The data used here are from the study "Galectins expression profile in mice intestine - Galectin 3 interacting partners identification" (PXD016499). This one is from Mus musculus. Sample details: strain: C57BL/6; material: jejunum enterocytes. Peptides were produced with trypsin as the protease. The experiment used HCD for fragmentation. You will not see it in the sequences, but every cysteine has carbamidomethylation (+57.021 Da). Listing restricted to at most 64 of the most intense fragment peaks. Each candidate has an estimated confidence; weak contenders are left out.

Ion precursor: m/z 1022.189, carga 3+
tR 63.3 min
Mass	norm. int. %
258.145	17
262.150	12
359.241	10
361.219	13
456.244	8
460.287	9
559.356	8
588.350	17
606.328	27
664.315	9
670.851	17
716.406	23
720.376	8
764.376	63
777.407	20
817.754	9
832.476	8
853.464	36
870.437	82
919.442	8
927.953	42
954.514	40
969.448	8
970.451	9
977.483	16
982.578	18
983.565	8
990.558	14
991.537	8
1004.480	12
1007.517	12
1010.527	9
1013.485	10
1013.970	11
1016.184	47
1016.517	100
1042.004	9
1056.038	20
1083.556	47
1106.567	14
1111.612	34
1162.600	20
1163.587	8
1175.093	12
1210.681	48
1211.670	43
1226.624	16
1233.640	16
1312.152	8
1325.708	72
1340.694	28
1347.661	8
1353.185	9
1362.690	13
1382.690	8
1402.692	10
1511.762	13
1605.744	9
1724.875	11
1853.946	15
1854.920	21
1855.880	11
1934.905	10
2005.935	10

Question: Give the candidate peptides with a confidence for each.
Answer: SGLLAGDRLVEVN[Deamidated]GENVEKETHQQVVSR (almost certain)

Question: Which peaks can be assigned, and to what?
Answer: 262.15 = y(2)+, 361.22 = y(3)+, 460.29 = y(4)+, 588.35 = y(5)+, 716.41 = y(6)+, 853.46 = y(7)+, 954.51 = y(8)+, 1083.56 = y(9)+, 1211.67 = y(10)+, 606.33 = y(10)++, 1340.69 = y(11)+, 670.85 = y(11)++, 720.38 = y(12)++, 777.41 = y(13)++, 870.44 = y(15)++, 1854.92 = y(16)+, 927.95 = y(16)++, 977.48 = y(17)++, 1042.00 = y(18)++, 1312.15 = y(23)++, 1347.66 = y(24)++, 258.15 = b(3)+, 982.58 = b(10)+, 1111.61 = b(11)+, 1210.68 = b(12)+, 1325.71 = b(13)+, 1511.76 = b(15)+, 1724.88 = b(17)+, 1853.95 = b(18)+, 1056.04 = b(20)++, 1106.57 = b(21)++, 1175.09 = b(22)++, 919.44 = y(16)-NH3++, 1016.18 = precursor-H2O+++, 1016.52 = precursor-NH3+++

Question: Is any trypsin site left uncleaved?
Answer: Cleavage did not occur after R8 and K19; the total is 2.

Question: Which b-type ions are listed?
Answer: b3, b10, b11, b12, b13, b15, b17, b18, b20, b21 and b22.